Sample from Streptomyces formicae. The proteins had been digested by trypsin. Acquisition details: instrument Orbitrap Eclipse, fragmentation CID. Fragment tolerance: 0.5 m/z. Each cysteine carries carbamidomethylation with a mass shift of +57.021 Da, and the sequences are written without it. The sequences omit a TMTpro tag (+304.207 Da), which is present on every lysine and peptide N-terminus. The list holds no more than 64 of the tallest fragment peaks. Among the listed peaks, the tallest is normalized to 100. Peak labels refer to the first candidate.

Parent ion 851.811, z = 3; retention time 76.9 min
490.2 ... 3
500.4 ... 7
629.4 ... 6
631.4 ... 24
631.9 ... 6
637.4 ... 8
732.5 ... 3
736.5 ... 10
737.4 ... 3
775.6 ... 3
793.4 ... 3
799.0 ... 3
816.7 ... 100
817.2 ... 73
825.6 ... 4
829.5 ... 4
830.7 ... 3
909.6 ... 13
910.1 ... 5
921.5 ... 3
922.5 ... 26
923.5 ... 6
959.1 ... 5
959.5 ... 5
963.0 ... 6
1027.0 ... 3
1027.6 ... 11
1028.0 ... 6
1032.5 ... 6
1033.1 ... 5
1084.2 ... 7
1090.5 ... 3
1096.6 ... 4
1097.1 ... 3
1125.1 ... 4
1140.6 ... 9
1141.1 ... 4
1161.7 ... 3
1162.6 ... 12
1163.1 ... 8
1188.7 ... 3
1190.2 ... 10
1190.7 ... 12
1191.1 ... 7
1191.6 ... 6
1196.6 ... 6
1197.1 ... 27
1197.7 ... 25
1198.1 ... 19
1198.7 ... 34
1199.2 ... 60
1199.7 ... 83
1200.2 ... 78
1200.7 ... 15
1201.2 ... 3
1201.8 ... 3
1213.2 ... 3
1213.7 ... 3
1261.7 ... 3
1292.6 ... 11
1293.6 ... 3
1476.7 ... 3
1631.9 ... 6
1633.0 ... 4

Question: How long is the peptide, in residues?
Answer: It has 18 residues.

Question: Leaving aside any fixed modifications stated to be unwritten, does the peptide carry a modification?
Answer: Nope.

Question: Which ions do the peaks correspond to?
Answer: 500.4 = y4, 629.4 = y5, 829.5 = y7, 1261.7 = y8, 631.4 = y8++, 732.5 = y10++, 1631.9 = y12, 816.7 = y12++, 909.6 = y14++, 959.1 = y15++, 1032.5 = y16++, 1096.6 = y17++, 490.2 = b2, 637.4 = b3, 736.5 = b4, 793.4 = b5, 922.5 = b6, 1090.5 = b8, 1292.6 = b10, 963.0 = b13++, 1027.6 = b14++, 1084.2 = b15++, 1140.6 = b16++, 1190.2 = b17++, 737.4 = b4 isotope, 923.5 = b6 isotope, 1293.6 = b10 isotope, 1633.0 = y12 isotope

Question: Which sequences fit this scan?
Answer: GQFVGEPASDKAEELLVR
Chance of being right: 99%

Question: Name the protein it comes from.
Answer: N-carbamoylputrescine amidase / Omega amidase (Nit2-like protein) (KY5_6701, A0A291QJ17), residues 232 to 249.

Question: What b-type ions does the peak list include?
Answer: b2, b3, b4, b5, b6, b8, b10, b13, b14, b15, b16 and b17.

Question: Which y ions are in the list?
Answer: y4, y5, y7, y8, y10, y12, y14, y15, y16 and y17.

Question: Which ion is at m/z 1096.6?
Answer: Peak m/z 1096.6 -> y17++: the last 17 residues (QFVGEPASDKAEELLVR), charge 2+.